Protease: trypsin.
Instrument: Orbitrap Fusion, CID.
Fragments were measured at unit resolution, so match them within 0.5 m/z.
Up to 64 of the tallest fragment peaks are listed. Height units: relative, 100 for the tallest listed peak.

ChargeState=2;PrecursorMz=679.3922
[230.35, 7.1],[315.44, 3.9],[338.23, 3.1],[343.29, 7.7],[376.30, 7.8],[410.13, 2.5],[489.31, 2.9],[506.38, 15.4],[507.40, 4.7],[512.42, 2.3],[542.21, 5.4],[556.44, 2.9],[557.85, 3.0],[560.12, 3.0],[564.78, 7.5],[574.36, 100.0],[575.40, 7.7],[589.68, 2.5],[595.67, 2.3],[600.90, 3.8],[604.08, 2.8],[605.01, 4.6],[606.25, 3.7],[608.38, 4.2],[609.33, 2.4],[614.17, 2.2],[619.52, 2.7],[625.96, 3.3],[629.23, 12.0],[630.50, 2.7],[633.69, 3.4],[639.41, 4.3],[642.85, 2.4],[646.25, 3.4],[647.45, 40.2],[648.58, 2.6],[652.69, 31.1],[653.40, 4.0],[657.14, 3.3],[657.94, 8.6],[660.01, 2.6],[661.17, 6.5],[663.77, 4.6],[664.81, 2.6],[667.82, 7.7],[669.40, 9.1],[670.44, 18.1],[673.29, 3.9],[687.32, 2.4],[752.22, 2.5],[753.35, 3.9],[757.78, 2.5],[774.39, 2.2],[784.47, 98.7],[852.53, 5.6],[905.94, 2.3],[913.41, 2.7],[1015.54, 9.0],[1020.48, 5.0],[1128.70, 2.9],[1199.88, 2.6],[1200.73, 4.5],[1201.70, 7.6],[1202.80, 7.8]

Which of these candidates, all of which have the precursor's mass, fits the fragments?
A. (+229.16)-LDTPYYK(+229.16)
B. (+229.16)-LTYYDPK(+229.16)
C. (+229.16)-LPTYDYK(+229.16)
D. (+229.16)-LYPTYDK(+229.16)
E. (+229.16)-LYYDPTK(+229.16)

Choice E ((+229.16)-LYYDPTK(+229.16)). The number of matched b and y ions is 3 for A, 3 for B, 3 for C, 5 for D and 8 for E.

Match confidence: 95%
Explained peaks:
b_1	343.29
y_1	376.30
b_2	506.38
b_2 isotope	507.40
y_3-H2O	556.44
y_3	574.36
y_3 isotope	575.40
b_3	669.40
parent-H2O++	670.44
b_4	784.47
y_5	852.53
y_6	1015.54